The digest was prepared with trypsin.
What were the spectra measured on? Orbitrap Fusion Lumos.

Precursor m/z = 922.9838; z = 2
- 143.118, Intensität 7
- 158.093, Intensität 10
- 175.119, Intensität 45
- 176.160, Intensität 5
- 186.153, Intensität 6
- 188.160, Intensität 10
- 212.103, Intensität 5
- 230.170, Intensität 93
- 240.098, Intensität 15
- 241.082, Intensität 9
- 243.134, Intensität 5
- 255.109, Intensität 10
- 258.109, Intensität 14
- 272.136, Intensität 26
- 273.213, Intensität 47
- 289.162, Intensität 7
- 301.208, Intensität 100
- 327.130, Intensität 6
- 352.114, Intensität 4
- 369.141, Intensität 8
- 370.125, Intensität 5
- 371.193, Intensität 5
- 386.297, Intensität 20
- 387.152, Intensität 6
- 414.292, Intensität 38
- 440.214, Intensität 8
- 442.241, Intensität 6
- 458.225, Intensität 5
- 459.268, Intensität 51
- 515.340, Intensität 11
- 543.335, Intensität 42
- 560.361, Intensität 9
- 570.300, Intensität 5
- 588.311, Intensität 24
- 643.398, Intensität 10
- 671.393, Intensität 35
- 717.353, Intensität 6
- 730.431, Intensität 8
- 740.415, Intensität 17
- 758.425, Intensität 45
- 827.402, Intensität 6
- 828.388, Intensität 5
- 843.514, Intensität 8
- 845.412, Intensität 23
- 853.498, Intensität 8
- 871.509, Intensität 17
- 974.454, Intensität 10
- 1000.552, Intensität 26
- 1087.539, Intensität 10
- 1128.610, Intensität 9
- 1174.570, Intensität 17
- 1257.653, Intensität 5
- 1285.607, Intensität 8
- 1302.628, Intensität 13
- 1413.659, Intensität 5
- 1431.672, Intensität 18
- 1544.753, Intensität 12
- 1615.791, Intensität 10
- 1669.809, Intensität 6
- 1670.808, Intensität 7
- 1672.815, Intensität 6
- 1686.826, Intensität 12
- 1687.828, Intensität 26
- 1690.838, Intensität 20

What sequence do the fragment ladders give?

At charge 2+, a precursor m/z of 922.9838 gives a neutral mass of 1843.953 Da.

From a start of water plus a proton (19.018), the y ions read from the C-terminal end:
y1 175.119: +156.101 = R
y2 289.162: +114.043 = N
y4 459.268: +170.106 = a gap that may be A + V, or G + L/I (this step gives no order)
y5 588.311: +129.043 = E
y6 717.353: +129.042 = E
y7 845.412: +128.059 = Q
y8 974.454: +129.042 = E
y9 1087.539: +113.085 = L/I
y10 1174.570: +87.031 = S
y11 1302.628: +128.058 = Q
y12 1431.672: +129.044 = E
y13 1544.753: +113.081 = L/I
What remains between the final y ion and the whole peptide (MH+)? 300.21 = A with the terminal +229.16

b series read N-terminus first; origin at a proton (1.007):
b1 301.208: +300.201 = A with the terminal +229.16
b2 414.292: +113.084 = L/I
b3 543.335: +129.043 = E
b4 671.393: +128.058 = Q
b5 758.425: +87.032 = S
b6 871.509: +113.084 = L/I
b7 1000.552: +129.043 = E
b8 1128.610: +128.058 = Q
b9 1257.653: +129.043 = E

Reading, N- to C-terminus: [+229.1629]-ALEQSLEQEE[170.106 Da]NR (unresolved stretches are given as masses). L is written for L/I.

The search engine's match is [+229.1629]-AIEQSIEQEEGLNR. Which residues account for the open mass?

170.106 = GL (calculated 170.106)
Total: 1843.948 Da calculated, 1843.953 Da from the precursor.

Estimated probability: 99%
Peak labels:
mz,ion
158.093,y1-NH3
175.119,y1
230.170,whole tag
240.098,internal EQ-H2O
243.134,internal IE
258.109,internal EQ
272.136,y2-NH3
273.213,a1
289.162,y2
301.208,b1
369.141,internal EQE-H2O
371.193,internal IEQ
386.297,a2
387.152,internal EQE
414.292,b2
442.241,y4-NH3
458.225,internal IEQS
459.268,y4
515.340,a3
543.335,b3
570.300,y5-H2O
588.311,y5
643.398,a4
671.393,b4
717.353,y6
730.431,a5
740.415,b5-H2O
758.425,b5
827.402,y7-H2O
828.388,y7-NH3
843.514,a6
845.412,y7
853.498,b6-H2O
871.509,b6
974.454,y8
1000.552,b7
1087.539,y9
1128.610,b8
1174.570,y10
1257.653,b9
1285.607,y11-NH3
1302.628,y11
1413.659,y12-H2O
1431.672,y12
1544.753,y13